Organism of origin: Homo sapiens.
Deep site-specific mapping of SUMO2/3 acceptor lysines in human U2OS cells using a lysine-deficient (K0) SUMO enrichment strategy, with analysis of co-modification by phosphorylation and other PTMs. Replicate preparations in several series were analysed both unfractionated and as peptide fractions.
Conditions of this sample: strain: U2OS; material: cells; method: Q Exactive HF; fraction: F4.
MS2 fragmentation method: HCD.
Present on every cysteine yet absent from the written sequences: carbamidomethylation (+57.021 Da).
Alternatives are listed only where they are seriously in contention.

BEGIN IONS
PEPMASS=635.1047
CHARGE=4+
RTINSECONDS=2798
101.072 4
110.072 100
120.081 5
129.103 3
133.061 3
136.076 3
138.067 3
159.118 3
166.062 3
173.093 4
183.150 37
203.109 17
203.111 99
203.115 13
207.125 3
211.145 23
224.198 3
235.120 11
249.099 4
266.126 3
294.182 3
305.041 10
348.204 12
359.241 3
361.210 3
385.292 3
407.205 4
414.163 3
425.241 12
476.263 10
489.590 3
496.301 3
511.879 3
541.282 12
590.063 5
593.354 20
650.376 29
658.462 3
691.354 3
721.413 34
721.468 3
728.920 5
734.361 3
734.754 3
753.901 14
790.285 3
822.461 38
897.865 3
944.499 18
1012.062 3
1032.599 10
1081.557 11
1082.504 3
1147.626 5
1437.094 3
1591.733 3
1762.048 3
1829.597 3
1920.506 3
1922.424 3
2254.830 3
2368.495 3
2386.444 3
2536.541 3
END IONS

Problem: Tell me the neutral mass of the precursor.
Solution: The calculation (m/z − 1.00728) × 4 returns 2536.390 Da.

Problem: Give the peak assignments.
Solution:
mz,ion
359.241,y3
496.301,y4
593.354,y5
650.376,y6
721.413,y7
361.210,y7^2
822.461,y8
1032.599,y10
1147.626,y11
728.920,y14^2
211.145,b2
348.204,b3
476.263,b4
691.354,b7
944.499,b10
1081.557,b11
541.282,b11^2
183.150,a2
173.093,int TA
207.125,int HP-28
235.120,int HP
266.126,int HQ
425.241,int PLVD
101.072,immonium Q
110.072,immonium H

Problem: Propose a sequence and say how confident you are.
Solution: PLHQGSAGPVHPLVDPLTAGPHLAR
How sure: 99%

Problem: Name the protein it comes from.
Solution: Arginine-glutamic acid dipeptide repeats protein (RERE, Q9P2R6), residues 1443 to 1467.

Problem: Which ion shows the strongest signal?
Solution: At m/z 110.072 the ion is immonium H, which denotes the immonium ion of histidine.